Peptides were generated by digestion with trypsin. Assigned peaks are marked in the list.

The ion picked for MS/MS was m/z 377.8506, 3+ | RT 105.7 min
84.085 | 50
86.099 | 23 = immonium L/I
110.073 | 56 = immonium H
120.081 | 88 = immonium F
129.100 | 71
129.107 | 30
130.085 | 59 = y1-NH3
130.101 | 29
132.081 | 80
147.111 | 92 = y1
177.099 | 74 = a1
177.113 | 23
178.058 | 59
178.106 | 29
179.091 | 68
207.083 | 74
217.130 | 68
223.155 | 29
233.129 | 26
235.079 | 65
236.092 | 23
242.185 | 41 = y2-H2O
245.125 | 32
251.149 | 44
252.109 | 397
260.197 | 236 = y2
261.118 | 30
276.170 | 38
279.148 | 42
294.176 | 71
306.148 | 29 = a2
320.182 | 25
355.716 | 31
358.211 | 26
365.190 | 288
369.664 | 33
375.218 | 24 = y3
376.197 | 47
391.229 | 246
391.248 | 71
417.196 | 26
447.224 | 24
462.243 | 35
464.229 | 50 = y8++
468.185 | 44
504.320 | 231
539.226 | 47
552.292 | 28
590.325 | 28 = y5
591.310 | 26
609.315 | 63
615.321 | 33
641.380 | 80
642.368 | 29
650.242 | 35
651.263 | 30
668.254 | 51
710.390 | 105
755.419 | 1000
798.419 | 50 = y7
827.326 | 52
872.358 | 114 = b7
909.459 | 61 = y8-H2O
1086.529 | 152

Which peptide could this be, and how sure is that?
[Carbamidomethyl]-FEAHNTDLK [fairly high, 85%]

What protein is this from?
Acetone carboxylase subunit alpha (AM496_06920, A0ABD4B4G7, Helicobacter pylori), residues 547 to 555 (shared; other genes: 24).

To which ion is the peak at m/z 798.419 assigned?
It is y7 at m/z 798.419: the last 7 residues (AHNTDLK), charge 1+.